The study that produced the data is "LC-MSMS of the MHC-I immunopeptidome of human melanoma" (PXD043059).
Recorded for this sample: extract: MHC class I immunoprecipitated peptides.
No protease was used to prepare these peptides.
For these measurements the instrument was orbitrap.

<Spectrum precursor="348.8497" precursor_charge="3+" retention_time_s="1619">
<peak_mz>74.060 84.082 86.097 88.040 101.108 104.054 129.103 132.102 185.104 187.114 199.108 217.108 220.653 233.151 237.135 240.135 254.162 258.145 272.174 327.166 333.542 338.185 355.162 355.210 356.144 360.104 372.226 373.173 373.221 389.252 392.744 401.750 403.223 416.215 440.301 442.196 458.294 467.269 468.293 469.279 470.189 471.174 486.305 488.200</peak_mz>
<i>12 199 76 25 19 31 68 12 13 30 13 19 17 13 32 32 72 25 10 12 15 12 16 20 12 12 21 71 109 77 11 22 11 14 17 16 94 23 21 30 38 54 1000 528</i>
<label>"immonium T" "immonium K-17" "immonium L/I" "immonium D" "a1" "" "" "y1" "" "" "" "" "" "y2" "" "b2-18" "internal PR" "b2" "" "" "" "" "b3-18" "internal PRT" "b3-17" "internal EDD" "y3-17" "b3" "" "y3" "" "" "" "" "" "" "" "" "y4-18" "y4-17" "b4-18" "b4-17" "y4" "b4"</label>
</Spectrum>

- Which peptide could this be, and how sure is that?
  KEDDAPRTI (99%)